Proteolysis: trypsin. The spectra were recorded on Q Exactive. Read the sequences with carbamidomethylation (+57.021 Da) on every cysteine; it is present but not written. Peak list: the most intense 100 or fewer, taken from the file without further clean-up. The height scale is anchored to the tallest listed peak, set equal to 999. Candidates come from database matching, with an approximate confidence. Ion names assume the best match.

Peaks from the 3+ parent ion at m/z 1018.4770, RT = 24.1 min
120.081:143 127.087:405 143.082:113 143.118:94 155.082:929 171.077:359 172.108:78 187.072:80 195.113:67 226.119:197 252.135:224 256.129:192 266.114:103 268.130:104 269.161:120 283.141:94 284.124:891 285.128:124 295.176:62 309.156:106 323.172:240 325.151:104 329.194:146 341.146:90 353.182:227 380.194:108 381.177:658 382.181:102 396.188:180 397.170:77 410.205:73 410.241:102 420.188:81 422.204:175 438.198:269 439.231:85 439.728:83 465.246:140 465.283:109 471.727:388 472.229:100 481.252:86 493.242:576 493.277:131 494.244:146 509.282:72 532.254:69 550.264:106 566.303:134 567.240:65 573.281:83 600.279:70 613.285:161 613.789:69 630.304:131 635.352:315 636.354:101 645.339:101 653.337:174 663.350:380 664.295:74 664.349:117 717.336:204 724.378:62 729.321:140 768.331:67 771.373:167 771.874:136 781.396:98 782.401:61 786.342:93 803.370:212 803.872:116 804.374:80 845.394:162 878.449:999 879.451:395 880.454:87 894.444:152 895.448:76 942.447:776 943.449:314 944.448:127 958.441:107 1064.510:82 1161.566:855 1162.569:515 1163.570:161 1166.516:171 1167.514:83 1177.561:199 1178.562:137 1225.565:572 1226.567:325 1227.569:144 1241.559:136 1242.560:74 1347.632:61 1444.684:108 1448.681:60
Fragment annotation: 329.194 y3, 845.394 y9, 942.447 y10, 471.727 y10^2, 1225.565 y13, 613.285 y13^2, 803.370 y17^2, 663.350 b8, 645.339 b8-H2O, 143.118 a2, 635.352 a8, 120.081 Imm-F, 472.229 y10^2 M+1, 613.789 y13^2 M+1, 636.354 a8 M+1, 664.349 b8 M+1, 803.872 y17^2 M+1, 804.374 y17^2 M+2, 943.449 y10 M+1, 944.448 y10 M+2, 1226.567 y13 M+1, 1227.569 y13 M+2
Potential peptides:
1. GIPGPPGSP(+15.99)GPQGFQGPPGEPGEPGSSGPMGPR at M+1 - 70%
2. GIP(+15.99)GPPGSPGPQGFQGPPGEPGEPGSSGPMGPR at M+1 - 10%
Localization is not certain.